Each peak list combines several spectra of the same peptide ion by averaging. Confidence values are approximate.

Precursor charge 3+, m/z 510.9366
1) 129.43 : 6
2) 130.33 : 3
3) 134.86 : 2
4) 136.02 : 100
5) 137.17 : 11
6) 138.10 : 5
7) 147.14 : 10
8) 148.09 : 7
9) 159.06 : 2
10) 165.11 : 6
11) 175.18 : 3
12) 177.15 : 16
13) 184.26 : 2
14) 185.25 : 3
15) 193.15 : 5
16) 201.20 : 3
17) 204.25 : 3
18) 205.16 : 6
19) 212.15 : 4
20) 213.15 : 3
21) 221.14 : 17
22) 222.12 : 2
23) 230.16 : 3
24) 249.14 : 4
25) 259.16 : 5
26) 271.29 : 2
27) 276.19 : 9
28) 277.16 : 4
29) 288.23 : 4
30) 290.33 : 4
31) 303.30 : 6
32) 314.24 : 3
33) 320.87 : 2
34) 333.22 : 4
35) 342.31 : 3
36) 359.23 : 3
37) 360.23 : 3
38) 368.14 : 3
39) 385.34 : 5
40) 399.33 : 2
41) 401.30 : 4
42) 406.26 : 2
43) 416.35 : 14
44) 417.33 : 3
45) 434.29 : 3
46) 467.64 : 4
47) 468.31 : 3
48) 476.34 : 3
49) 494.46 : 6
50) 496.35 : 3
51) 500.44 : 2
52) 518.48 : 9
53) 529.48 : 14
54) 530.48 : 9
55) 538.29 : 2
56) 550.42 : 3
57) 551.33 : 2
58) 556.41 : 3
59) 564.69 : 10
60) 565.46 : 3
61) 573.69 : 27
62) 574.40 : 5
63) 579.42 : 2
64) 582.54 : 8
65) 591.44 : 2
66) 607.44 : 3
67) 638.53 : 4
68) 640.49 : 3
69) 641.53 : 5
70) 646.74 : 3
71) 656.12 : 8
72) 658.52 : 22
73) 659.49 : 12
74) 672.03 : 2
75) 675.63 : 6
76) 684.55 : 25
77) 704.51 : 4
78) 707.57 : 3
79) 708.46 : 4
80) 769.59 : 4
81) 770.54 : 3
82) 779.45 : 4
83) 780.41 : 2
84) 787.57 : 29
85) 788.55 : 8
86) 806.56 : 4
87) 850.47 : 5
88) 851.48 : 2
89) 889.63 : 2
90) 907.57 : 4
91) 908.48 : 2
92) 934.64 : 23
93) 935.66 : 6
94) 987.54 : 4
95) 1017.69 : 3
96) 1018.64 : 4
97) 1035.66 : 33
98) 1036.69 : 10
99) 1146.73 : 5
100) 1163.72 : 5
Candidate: YGFQTFEELLRK
Probability correct: 99%
Molecular formula: C72H107N17O20
Matched intensity: 54%
Bonds covered: 11 of 11
Assigned peaks: 147.14 = y(1), 303.30 = y(2), 416.35 = y(3), 529.48 = y(4), 658.52 = y(5), 787.57 = y(6), 934.64 = y(7), 1035.66 = y(8), 518.48 = y(8)++, 1163.72 = y(9), 582.54 = y(9)++, 656.12 = y(10)++, 684.55 = y(11)++, 221.14 = b(2), 368.14 = b(3), 496.35 = b(4), 399.33 = y(3)-NH3, 640.49 = y(5)-H2O, 193.15 = a(2), 136.02 = immonium Y, 417.33 = y(3) isotope, 659.49 = y(5) isotope, 788.55 = y(6) isotope, 935.66 = y(7) isotope, 1036.69 = y(8) isotope

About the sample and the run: Species: Zea mays. Dissociation method: HCD. Expect fragment mass errors of up to 0.5 m/z.